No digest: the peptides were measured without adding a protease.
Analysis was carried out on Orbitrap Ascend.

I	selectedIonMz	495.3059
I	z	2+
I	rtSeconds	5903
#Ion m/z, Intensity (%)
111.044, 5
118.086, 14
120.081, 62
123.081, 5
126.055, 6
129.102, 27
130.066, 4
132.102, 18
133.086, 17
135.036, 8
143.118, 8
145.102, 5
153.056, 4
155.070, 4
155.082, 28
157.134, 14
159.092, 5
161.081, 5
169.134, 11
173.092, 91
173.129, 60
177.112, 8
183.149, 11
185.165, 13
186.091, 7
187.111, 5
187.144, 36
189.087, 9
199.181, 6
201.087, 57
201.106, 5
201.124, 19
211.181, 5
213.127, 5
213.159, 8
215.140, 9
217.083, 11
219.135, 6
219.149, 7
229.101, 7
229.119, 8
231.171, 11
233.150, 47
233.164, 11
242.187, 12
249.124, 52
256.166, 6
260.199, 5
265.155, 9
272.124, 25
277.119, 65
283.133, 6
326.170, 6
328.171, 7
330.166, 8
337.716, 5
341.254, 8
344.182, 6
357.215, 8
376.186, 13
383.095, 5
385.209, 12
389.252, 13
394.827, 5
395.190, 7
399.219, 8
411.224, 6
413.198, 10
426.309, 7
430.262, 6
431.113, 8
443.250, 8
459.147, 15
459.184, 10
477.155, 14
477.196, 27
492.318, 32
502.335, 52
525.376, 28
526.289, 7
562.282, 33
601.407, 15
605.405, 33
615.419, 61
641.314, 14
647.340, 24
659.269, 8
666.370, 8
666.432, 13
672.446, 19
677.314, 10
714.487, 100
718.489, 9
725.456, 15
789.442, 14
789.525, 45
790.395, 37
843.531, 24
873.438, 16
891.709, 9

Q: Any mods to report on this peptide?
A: No modifications to list.

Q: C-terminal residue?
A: It is valine (V).

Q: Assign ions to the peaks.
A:
mz,ion
118.09,y1
265.16,y2
492.32,y4
605.41,y5
718.49,y6
789.53,y7
201.09,b2
272.12,b3
385.21,b4
725.46,b7
173.09,a2
357.22,a4
341.25,int(IKV)
426.31,int(ALIK)
120.08,Imm-F

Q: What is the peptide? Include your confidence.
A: AEALIKVFV (0.99)